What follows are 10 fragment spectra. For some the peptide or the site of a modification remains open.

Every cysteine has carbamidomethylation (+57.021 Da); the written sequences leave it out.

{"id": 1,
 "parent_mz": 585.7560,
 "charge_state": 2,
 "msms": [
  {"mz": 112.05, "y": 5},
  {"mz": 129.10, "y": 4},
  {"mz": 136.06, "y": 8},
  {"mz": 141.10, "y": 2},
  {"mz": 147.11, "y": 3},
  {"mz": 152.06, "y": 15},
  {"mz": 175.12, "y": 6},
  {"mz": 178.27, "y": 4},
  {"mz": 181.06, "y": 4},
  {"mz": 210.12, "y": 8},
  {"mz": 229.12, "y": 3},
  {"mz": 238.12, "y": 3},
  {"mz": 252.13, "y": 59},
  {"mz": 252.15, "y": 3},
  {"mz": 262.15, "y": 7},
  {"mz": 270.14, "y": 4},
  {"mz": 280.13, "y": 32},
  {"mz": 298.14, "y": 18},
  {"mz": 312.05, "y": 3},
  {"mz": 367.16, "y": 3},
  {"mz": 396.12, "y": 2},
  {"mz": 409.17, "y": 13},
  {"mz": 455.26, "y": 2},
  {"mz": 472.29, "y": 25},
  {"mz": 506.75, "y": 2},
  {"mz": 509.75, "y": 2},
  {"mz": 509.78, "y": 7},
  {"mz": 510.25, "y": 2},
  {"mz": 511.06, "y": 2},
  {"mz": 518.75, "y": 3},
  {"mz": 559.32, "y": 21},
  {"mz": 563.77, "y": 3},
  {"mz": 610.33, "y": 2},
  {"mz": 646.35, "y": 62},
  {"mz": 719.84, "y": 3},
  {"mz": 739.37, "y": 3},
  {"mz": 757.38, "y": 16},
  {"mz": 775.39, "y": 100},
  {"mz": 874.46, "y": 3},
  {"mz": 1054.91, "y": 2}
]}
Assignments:
- y_1 +R, 175.12
- y_2 +S, 262.15
- y_4 +PI, 472.29
- y_5 +S, 559.32
- y_6 +S, 646.35
- y_7 +E, 775.39
- y_8 +V, 874.46
- b_3 +[Acetyl]-S[Phospho]SV, 396.12
- y_4-NH3, 455.26
- y_7-H2O, 757.38
- b_3-H3PO4, 298.14
- VE internal, 229.12
Interpretation: [Acetyl]-S[Phospho]SVESSPISR
Probability correct: 0.50
Not ruled out: [Acetyl]-SS[Phospho]VESSPISR [0.50]
Positional isomers that this scan does not fully resolve.

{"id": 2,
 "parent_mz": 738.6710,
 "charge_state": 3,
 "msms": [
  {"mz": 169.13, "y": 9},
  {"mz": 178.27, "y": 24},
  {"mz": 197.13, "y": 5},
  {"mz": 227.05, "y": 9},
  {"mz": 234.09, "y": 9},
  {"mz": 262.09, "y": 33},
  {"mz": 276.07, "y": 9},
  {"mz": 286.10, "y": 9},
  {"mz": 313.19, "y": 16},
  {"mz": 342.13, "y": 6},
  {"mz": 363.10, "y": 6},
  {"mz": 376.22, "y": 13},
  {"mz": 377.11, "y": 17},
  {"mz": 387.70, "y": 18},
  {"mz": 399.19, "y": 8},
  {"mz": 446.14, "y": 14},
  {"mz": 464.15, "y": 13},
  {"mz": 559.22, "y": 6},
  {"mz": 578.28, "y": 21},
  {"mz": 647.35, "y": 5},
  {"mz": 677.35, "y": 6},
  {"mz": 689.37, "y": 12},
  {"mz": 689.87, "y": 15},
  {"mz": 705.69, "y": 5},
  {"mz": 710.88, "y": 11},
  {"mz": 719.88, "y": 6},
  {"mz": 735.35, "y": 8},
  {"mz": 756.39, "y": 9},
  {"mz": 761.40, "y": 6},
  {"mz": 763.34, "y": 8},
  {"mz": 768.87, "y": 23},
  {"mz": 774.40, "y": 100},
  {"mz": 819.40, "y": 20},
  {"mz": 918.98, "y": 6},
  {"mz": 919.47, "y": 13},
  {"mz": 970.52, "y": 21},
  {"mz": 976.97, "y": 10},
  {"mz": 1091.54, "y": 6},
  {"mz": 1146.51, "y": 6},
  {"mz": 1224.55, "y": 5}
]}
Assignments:
- y_3 +TQK, 376.22
- y_5 +SD, 578.28
- y_6 +V, 677.35
- y_7 +P, 774.40
- y_7++, 387.70
- y_9 +PV, 970.52
- y_11 +SS[Phospho], 1224.55
- y_14++ +PSK, 768.87
- y_15++ +T, 819.40
- y_18++ +DSI, 976.97
- b_2 +TC, 262.09
- b_3 +D, 377.11
- b_4 +S, 464.15
- y_7-H2O, 756.39
- y_14-H3PO4++, 719.88
- b_4-H2O, 446.14
- b_5-H2O, 559.22
- b_11-H3PO4, 1146.51
- a_2, 234.09
- PV-CO internal, 169.13
- PV internal, 197.13
- CD internal, 276.07
- PSK internal, 313.19
- CDS internal, 363.10
- PVSD internal, 399.19
Interpretation: TCDSITPSKSS[Phospho]PVPVSDTQK
Probability correct: 0.75
Not ruled out: TCDSITPSKS[Phospho]SPVPVSDTQK [0.20]; TCDSITPS[Phospho]KSSPVPVSDTQK [0.05]
Positional isomers that this scan does not fully resolve.

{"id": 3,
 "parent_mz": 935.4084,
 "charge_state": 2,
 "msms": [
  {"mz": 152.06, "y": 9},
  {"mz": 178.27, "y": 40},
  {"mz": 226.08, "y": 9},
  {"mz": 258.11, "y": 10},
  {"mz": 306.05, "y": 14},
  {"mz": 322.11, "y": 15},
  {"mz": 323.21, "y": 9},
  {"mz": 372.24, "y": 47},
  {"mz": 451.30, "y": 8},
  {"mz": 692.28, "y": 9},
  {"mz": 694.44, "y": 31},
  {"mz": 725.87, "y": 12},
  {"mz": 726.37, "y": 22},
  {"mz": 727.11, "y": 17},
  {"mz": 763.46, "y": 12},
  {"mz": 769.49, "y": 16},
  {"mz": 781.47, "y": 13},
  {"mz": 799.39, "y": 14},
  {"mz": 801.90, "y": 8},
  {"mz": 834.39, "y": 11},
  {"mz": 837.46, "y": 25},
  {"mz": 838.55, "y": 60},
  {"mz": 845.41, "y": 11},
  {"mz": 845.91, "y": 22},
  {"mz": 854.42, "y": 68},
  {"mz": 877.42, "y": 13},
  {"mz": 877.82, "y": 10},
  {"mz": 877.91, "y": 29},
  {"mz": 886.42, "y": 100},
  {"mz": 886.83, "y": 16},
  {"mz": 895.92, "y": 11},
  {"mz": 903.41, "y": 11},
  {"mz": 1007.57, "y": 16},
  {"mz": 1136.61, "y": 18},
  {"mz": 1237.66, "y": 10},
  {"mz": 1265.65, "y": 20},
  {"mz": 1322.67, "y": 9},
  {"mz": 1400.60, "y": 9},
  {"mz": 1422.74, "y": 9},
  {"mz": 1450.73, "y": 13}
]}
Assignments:
- b_3 +SKR, 372.24
- b_6 +PPK, 694.44
- b_7 +S, 781.47
- b_9 +PE, 1007.57
- b_10 +E, 1136.61
- b_11 +E, 1265.65
- b_12 +G, 1322.67
- b_13 +Q, 1450.73
- b_13++, 725.87
- b_14++ +M[Oxidation], 799.39
- y_3-H3PO4, 322.11
- y_13-H3PO4, 1400.60
- b_7-H2O, 763.46
- a_11, 1237.66
- a_13, 1422.74
- p-H3PO4++, 886.42
- p-CH4SO++, 903.41
- PPK internal, 323.21
Interpretation: SKRPPKSPEEEGQM[Oxidation]S[Phospho]S
Probability correct: 0.85
Not ruled out: SKRPPKSPEEEGQM[Oxidation]SS[Phospho] [0.15]
Positional isomers that this scan does not fully resolve.
Intensity explained: 46%
Bond coverage: 9 of 15
Order taken from the database: S1-R3, P4-K6, P8-E9, S15-S16

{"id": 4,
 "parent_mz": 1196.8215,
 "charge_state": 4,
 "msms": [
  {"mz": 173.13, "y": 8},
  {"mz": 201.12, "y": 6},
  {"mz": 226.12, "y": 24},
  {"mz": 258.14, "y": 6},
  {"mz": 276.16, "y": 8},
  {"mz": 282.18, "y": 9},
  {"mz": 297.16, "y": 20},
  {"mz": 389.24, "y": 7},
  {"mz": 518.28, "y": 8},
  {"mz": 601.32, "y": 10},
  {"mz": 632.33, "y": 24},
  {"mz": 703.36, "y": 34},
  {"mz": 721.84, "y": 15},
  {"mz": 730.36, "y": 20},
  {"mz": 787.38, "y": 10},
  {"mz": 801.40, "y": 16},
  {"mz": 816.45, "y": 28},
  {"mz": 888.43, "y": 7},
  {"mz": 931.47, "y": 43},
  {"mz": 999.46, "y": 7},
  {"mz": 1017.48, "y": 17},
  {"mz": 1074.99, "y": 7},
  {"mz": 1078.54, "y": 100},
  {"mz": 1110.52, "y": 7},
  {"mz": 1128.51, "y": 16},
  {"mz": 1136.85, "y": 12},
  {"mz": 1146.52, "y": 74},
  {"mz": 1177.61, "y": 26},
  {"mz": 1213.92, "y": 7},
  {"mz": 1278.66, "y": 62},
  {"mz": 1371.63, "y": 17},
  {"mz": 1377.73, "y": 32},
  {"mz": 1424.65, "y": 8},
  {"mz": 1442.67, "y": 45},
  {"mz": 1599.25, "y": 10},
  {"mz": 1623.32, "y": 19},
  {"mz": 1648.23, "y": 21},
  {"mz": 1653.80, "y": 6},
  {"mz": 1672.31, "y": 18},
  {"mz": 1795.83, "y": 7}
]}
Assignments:
- y_2 +EK, 276.16
- y_3 +I, 389.24
- y_4 +E, 518.28
- y_5 +N, 632.33
- y_6 +A, 703.36
- y_7 +L, 816.45
- y_8 +D, 931.47
- y_9 +F, 1078.54
- y_10 +V, 1177.61
- y_11 +T, 1278.66
- y_12 +V, 1377.73
- b_5, 601.32
- b_6 +E, 730.36
- b_7 +A, 801.40
- b_8 +S, 888.43
- b_9 +E, 1017.48
- b_10 +E, 1146.52
- b_12 +PQ, 1371.63
- b_13 +A, 1442.67
- b_13++, 721.84
- y_2-H2O, 258.14
- b_9-H2O, 999.46
- b_10-H2O, 1128.51
- b_13-H2O, 1424.65
- b_33-NH3++, 1795.83
- SI-CO internal, 173.13
- SI internal, 201.12
- PQ internal, 226.12
- APL internal, 282.18
- PQA internal, 297.16
Interpretation: [Acetyl]-STEKLEASEEPQAPLANTS[Phospho]ETNSIKGDTENIVTVFDLANEIEK
Probability correct: 0.45
Not ruled out: [Acetyl]-STEKLEASEEPQAPLANTSET[Phospho]NSIKGDTENIVTVFDLANEIEK [0.20]; [Acetyl]-STEKLEASEEPQAPLANT[Phospho]SETNSIKGDTENIVTVFDLANEIEK [0.20]; [Acetyl]-STEKLEASEEPQAPLANTSETNS[Phospho]IKGDTENIVTVFDLANEIEK [0.05]
Positional isomers that this scan does not fully resolve.

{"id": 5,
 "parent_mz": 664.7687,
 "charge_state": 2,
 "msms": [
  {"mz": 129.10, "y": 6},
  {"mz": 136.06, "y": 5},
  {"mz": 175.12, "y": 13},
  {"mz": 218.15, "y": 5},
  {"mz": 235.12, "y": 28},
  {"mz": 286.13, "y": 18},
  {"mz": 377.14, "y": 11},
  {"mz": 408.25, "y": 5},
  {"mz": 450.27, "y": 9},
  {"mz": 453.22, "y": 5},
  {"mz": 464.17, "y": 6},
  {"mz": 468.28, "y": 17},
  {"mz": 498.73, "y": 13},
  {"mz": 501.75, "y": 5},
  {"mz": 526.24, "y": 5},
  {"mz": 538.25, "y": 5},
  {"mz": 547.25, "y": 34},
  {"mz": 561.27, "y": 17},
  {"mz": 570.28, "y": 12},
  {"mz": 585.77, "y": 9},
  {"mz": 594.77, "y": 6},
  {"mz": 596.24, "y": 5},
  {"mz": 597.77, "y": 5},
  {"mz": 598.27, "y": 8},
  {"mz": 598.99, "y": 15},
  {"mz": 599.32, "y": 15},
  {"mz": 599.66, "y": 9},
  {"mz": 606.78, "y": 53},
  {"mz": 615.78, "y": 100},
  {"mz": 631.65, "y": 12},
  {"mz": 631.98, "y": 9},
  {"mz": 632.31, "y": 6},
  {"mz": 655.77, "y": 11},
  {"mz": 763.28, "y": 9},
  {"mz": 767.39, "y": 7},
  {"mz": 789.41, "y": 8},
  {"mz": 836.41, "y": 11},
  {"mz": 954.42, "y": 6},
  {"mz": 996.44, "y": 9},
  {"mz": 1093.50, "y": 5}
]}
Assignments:
- y_1 +R, 175.12
- y_3 +HR, 468.28
- y_6 +PSD, 767.39
- y_9++ +PCS[Phospho], 596.24
- b_2 +HP, 235.12
- y_3-H2O, 450.27
- y_7-H3PO4, 836.41
- y_8-H3PO4, 996.44
- y_8-H3PO4++, 498.73
- y_9-H3PO4, 1093.50
- y_9-H3PO4++, 547.25
- b_3-H2O, 377.14
- b_4-H3PO4, 464.17
- b_7-H3PO4, 763.28
- p-H3PO4++, 615.78
- p-H2O++, 655.77
Interpretation: HPCS[Phospho]PSDHRR
Probability correct: 0.85
Not ruled out: HPCSPS[Phospho]DHRR [0.15]
Positional isomers that this scan does not fully resolve.
Intensity explained: 54%
Bond coverage: 5 of 9
Order taken from the database: C3-S4, P5-D7, H8-R9

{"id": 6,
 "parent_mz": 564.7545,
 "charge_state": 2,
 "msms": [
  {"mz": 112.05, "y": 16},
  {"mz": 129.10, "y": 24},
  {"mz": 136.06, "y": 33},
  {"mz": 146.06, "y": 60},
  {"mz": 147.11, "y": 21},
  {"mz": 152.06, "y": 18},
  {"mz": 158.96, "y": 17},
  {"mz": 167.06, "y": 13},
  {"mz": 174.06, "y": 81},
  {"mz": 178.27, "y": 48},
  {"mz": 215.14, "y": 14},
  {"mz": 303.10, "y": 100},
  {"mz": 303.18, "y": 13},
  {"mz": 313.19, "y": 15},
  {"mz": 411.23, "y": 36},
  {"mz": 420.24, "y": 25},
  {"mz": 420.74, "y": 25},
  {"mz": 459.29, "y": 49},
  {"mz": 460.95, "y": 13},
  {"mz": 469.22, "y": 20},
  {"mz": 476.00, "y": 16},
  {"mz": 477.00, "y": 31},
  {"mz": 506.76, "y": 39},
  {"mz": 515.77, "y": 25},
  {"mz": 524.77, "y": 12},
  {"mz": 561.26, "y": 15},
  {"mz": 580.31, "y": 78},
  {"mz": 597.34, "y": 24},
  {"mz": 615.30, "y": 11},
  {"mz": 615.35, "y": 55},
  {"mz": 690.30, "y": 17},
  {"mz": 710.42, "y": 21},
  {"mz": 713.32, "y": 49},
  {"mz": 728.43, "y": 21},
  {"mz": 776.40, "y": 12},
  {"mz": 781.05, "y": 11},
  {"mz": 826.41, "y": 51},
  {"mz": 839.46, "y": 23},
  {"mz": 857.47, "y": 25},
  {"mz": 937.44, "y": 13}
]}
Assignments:
- y_1 +K, 147.11
- y_4 +PSK, 459.29
- y_6 +SS[Phospho], 713.32
- y_7 +L, 826.41
- b_1 +[Acetyl]-M, 174.06
- b_2 +E, 303.10
- y_1-H2O, 129.10
- y_6-H3PO4, 615.35
- y_7-H3PO4, 728.43
- y_8-H3PO4, 857.47
- y_8-H2O, 937.44
- y_8-H2O++, 469.22
- a_1, 146.06
- p-H3PO4++, 515.77
- PSK internal, 313.19
Interpretation: [Acetyl]-MELSS[Phospho]PSKK
Probability correct: 0.95
Intensity explained: 51%
Bond coverage: 5 of 8
Order taken from the database: S4-S5, P6-K8

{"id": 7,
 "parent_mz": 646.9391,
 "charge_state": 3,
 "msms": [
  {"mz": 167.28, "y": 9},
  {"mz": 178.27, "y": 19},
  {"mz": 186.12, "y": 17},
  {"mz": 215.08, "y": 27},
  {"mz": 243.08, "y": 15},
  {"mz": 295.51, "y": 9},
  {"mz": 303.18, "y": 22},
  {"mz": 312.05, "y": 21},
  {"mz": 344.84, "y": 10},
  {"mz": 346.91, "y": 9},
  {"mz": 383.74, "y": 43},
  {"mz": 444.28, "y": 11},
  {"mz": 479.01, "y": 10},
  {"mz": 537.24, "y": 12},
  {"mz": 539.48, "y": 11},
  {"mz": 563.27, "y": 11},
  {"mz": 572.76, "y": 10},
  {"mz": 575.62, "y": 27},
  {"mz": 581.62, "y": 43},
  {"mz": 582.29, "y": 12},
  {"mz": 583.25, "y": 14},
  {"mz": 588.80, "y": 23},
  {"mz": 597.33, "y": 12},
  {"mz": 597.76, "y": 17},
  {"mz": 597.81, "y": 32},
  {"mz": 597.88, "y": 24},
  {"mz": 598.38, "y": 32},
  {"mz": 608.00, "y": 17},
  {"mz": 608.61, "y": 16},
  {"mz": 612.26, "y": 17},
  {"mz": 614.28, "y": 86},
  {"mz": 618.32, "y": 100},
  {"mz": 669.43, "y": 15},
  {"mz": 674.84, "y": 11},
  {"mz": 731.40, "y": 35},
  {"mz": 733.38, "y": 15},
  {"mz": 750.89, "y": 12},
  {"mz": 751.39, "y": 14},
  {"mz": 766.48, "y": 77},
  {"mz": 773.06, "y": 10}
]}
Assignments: nothing assigned
Interpretation: unidentified

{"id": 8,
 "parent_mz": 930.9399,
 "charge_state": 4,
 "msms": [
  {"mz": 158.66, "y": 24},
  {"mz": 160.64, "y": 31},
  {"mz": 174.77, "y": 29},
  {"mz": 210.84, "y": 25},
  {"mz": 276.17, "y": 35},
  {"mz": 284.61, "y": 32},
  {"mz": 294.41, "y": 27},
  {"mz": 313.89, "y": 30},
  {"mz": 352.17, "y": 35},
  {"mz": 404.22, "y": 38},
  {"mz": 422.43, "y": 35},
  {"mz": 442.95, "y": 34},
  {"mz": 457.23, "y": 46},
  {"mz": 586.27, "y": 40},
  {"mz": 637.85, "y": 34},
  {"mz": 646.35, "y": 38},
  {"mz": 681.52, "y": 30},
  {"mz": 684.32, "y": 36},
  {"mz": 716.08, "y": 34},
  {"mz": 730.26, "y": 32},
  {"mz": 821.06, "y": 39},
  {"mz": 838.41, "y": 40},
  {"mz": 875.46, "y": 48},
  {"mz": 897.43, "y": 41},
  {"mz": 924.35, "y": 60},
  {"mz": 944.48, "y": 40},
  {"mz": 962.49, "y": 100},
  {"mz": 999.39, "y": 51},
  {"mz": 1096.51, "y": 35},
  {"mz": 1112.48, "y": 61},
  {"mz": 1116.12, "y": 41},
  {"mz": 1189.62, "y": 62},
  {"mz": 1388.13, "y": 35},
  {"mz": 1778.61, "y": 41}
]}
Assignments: nothing assigned
Interpretation: not identified

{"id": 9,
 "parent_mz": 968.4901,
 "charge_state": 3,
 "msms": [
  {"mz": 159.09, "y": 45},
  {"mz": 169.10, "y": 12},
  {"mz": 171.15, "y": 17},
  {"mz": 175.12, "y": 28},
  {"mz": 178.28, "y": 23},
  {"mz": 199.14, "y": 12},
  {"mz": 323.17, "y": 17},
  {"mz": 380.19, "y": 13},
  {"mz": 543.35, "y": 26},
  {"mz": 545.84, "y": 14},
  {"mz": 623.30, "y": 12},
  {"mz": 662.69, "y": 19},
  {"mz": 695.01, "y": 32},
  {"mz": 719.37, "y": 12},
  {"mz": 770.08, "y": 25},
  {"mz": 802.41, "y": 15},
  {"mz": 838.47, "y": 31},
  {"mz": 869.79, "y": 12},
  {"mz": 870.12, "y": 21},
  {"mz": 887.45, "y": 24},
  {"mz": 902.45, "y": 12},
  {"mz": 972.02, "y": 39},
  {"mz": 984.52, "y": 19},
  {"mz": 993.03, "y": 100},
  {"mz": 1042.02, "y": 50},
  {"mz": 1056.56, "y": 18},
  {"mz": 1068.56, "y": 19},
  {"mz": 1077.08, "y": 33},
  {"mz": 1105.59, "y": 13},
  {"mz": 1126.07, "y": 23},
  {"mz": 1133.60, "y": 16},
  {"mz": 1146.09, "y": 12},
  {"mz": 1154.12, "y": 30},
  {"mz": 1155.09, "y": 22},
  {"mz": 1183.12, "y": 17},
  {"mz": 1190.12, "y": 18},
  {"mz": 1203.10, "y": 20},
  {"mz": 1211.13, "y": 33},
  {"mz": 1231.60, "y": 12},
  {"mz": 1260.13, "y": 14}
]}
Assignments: nothing assigned
Interpretation: not identified

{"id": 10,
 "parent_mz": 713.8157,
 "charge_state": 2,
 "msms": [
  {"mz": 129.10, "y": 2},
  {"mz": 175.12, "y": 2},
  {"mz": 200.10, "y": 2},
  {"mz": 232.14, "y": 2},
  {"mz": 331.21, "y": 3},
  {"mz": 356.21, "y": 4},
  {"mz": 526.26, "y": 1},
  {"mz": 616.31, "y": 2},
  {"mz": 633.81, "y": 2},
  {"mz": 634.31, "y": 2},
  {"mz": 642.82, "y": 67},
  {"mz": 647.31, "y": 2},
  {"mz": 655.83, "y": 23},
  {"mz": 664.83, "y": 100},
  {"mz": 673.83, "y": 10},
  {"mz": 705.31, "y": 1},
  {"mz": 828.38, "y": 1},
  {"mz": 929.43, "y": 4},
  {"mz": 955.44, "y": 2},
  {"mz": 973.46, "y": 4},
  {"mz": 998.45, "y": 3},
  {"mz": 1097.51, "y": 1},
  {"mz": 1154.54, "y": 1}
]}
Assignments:
- y_1 +R, 175.12
- y_2 +G, 232.14
- y_3 +V, 331.21
- b_2 +AQ, 200.10
- b_3 +R, 356.21
- b_7, 828.38
- b_8 +T, 929.43
- y_9-H3PO4, 973.46
- b_9-H3PO4, 998.45
- b_10-H3PO4, 1097.51
- b_11-H3PO4, 1154.54
- p-H3PO4++, 664.83
Interpretation: AQRPQSCTS[Phospho]VGR
Probability correct: 0.90
Not ruled out: AQRPQSCT[Phospho]SVGR [0.05]
Positional isomers that this scan does not fully resolve.
Intensity explained: 53%
Bond coverage: 7 of 11
Order taken from the database: A1-Q2, P4-C7

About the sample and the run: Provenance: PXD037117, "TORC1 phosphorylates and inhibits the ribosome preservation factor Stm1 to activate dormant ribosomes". Species listed for the study: Saccharomyces cerevisiae and Homo sapiens. Which instrument? Orbitrap Fusion Lumos.